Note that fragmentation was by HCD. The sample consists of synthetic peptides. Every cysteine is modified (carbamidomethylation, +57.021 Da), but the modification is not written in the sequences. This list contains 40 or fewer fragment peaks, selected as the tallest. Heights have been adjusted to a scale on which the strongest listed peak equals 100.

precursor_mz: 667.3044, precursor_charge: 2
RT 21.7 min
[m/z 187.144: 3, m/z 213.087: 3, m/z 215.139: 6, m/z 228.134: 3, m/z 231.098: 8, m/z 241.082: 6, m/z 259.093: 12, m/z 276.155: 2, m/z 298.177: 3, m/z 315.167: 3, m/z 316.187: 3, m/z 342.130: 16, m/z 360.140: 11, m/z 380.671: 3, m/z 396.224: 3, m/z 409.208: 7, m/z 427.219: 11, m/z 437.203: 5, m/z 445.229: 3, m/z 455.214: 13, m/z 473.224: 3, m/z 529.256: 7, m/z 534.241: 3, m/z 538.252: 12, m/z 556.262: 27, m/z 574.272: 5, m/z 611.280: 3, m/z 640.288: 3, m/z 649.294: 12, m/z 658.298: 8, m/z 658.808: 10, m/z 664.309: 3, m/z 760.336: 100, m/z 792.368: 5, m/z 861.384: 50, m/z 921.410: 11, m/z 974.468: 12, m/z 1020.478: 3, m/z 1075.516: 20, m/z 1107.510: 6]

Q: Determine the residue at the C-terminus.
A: Lysine [K].

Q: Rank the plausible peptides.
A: EETLTPEEEEK
P(correct): 99%

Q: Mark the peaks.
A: y6 at 760.336, y7 at 861.384, b5-18 at 556.262, y9 at 1075.516, b3-18 at 342.130, b4-18 at 455.214, b2 at 259.093, y8 at 974.468, b3 at 360.140, precursor-18(2+) at 658.298, a2 at 231.098, y9-18(2+) at 529.256, b2-18 at 241.082, internal TL at 215.139, b5 at 574.272, internal TL-28 at 187.144, b4 at 473.224, y4 at 534.241, internal TLT at 316.187, y6(2+) at 380.671, internal TLT-18 at 298.177, a4 at 445.229, y2 at 276.155

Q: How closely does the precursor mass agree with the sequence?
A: Using the theoretical m/z of 667.3039, one obtains an error of +0.7 ppm.

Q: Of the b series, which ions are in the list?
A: b2, b3, b4 and b5.

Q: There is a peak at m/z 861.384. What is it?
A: m/z 861.384 = y7; the last 7 residues (TPEEEEK), charge 1+.